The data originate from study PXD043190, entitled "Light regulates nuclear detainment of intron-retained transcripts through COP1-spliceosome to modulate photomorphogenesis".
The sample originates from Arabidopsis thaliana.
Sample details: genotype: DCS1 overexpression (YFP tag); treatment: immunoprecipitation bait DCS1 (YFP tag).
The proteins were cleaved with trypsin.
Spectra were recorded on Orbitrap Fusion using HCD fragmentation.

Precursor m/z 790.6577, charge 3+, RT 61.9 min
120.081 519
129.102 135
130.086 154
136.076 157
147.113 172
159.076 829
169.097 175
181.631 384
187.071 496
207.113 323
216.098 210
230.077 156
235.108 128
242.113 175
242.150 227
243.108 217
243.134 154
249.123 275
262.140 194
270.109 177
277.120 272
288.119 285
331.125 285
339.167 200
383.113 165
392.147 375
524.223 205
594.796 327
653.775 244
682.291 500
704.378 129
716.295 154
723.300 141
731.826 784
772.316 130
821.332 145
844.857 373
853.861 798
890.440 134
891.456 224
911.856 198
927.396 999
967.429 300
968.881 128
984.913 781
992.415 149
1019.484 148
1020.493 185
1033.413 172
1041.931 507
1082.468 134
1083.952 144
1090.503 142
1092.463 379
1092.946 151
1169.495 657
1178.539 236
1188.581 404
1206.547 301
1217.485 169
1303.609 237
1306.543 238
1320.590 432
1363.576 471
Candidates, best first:
1. DATNDFEDVGHSDTARDMMDK	secure
Calculated mass: 2368.9536 Da
Precursor mass error: -1.0 ppm
Protein: Cytochrome b5 isoform E (CYTB5-E, Q42342)
Position in protein: 54-74
Taxon: Arabidopsis thaliana
Precursor neutral mass: 2368.951 Da
Peak identities: {"immonium F": 120.081, "y1-H2O": 129.102, "y1-NH3": 130.086, "y1": 147.113, "a2": 159.076, "b2": 187.071, "int(TN)": 216.098, "int(ND)": 230.077, "int(FE-CO)": 249.123, "y2": 262.140, "b3-H2O": 270.109, "int(FE)": 277.120, "b3": 288.119, "int(TND)": 331.125, "int(DFE)": 392.147, "y4": 524.223, "y11++": 653.775, "y12++": 682.291, "y13++": 731.826, "y15-H2O++": 844.857, "y15++": 853.861, "y16++": 927.396, "y8": 967.429, "y17++": 984.913, "y18-NH3++": 1033.413, "y18++": 1041.931, "y9": 1082.468, "y19++": 1092.463, "y10": 1169.495, "y11": 1306.543, "y12": 1363.576}